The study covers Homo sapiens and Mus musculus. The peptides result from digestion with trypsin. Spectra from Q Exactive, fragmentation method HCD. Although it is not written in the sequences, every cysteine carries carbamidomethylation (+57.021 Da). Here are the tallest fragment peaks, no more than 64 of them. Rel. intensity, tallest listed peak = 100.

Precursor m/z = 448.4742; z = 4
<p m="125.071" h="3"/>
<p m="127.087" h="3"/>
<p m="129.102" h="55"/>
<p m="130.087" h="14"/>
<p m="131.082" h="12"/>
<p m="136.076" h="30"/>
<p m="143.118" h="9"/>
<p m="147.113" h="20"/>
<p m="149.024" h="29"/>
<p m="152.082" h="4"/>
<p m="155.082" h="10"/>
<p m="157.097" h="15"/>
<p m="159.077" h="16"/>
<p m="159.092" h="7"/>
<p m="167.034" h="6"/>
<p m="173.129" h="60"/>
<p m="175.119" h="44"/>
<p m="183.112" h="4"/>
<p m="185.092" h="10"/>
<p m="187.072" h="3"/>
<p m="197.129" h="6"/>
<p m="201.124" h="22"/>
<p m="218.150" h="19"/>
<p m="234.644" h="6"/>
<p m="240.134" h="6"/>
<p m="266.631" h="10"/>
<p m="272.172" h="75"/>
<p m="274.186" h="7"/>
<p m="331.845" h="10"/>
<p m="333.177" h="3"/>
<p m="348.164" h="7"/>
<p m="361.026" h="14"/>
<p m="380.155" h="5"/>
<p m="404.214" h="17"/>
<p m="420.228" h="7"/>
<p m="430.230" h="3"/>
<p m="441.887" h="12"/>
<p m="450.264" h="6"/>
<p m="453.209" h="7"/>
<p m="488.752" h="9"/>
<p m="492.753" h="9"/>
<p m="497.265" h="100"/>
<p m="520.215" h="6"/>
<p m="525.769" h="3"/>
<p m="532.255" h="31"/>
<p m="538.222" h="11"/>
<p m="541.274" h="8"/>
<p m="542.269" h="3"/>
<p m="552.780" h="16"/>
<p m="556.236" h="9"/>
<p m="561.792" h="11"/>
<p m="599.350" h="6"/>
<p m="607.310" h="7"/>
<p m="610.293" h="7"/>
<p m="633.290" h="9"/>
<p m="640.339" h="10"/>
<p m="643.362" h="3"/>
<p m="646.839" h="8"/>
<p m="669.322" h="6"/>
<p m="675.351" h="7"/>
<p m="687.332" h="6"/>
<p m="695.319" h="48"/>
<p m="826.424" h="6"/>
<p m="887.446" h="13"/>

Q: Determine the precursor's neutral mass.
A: First m/z − 1.00728, then × 4: 1789.868 Da.

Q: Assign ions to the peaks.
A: {"a2": 131.08, "b2": 159.08, "y1": 175.12, "y3 2+": 234.64, "y8 3+": 331.85, "y6 2+": 420.23, "y8-NH3 2+": 488.75, "y8 2+": 497.27, "b7-H2O": 538.22, "y9-H2O 2+": 552.78, "b7": 556.24, "y9 2+": 561.79, "y11 2+": 646.84, "b8": 669.32, "y12 2+": 675.35}

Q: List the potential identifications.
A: SAEGPGGLEPGLEEHRR - high, 99%